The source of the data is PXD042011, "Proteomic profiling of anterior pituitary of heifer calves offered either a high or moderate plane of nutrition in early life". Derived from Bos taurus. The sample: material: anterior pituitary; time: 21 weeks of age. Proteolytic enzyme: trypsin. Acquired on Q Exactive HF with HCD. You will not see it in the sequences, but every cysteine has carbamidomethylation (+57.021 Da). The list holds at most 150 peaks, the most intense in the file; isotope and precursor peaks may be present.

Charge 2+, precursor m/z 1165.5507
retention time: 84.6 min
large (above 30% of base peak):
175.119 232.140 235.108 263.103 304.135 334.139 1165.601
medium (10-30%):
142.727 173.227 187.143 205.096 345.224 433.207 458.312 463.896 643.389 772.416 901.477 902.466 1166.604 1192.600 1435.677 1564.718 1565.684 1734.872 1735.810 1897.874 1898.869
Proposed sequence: DFAVYGLENEYQEEGQLLGR
Match probability: 99%
Lower-ranked matches: -
PTMs: none
Calculated mass: 2329.0863 Da
Bonds covered: 12 of 19
Protein: Sad1 and UNC84 domain containing 1 (SUN1, A0AAA9TPL0)
Residues: 828-847
Observed mass: 2329.087 Da
Labelled peaks:
175.12	y1
232.14	y2
345.22	y3
458.31	y4
643.39	y6
901.48	y8
1192.60	y10
1435.68	y12
1564.72	y13
1897.87	y16
263.10	b2
334.14	b3
433.21	b4
235.11	a2
1898.87	y16+i